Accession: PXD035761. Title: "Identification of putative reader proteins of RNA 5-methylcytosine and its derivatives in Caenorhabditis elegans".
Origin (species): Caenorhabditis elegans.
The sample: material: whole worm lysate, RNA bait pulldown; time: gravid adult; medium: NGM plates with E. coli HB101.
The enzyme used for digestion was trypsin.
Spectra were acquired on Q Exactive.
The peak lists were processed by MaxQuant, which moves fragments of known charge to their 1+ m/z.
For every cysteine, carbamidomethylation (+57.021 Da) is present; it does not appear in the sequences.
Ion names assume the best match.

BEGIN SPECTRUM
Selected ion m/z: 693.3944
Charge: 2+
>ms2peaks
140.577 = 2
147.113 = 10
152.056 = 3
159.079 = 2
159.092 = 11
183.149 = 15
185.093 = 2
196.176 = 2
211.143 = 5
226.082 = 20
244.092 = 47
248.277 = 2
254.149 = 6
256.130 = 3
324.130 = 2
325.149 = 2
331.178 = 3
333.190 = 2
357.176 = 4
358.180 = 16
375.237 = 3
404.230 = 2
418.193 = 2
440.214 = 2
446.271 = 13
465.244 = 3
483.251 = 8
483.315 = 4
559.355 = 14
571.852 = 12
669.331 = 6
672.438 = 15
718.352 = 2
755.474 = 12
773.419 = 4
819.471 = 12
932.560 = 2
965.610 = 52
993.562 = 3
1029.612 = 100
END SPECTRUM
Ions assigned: 375.237 is y3, 446.271 is y4, 559.355 is y5, 672.438 is y6, 819.471 is y7, 932.560 is y8, 1029.612 is y9, 571.852 is y10^2, 244.092 is b2, 357.176 is b3, 755.474 is y7-CH4SO, 965.610 is y9-CH4SO, 226.082 is b2-H2O, 183.149 is internal LP-CO, 211.143 is internal LP, 358.180 is internal PLM[+15.9949]
Peptide matches:
#1 ENLPLM[+15.9949]IIASLR | 99%
Modified residues: oxidation on M6
Calculated monoisotopic mass: 1384.7748 Da
Share of listed intensity explained: 79%
Bonds covered: 8 of 11
Protein: Acetyl-CoA carboxylase (pod-2, H2L0M0)
Organism: Caenorhabditis elegans